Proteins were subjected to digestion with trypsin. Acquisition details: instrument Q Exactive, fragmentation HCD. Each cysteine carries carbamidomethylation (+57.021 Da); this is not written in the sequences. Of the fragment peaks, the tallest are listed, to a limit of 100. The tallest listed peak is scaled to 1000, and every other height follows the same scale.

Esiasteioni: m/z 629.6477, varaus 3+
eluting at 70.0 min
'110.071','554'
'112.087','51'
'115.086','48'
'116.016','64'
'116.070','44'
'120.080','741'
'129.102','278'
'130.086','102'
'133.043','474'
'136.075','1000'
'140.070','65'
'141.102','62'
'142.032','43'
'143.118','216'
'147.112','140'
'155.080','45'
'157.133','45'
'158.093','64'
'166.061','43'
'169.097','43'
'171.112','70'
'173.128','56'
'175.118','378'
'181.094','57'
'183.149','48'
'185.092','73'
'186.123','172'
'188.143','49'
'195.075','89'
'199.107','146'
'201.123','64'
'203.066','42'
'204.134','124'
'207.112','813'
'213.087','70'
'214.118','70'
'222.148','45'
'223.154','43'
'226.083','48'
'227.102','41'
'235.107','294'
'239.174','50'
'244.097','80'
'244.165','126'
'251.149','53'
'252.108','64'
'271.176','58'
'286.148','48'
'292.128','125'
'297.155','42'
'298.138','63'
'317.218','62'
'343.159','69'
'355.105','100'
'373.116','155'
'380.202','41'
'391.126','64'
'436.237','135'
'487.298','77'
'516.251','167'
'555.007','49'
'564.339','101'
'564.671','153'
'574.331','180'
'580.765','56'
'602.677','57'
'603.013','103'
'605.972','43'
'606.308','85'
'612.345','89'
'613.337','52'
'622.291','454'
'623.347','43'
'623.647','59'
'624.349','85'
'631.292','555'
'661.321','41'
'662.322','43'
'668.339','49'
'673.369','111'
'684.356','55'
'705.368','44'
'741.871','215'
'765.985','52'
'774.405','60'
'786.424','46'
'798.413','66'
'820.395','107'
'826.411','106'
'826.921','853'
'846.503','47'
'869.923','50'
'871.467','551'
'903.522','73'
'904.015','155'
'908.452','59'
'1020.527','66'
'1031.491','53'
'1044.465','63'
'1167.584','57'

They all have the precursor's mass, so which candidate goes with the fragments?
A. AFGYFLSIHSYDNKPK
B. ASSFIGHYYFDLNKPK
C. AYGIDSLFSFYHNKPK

C fits best. The counts of b and y ions that match are 3 for A, 3 for B and 12 for C.

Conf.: confident, 99%
Annotated peaks: 147.112 y1 +K | 244.165 y2 +P | 786.424 y6 | 1020.527 y8 +SF | 1167.584 y9 +F | 684.356 y11++ +SL | 741.871 y12++ +D | 798.413 y13++ +I | 826.921 y14++ +G | 908.452 y15++ +Y | 605.972 y15+++ | 235.107 b2 +AY | 292.128 b3 +G | 129.102 y1-H2O | 130.086 y1-NH3 | 207.112 a2 | 623.647 parent-H2O+++ | 380.202 int. HNK | 110.071 imm(H) | 120.080 imm(F) | 136.075 imm(Y) | 606.308 y15+++ 13C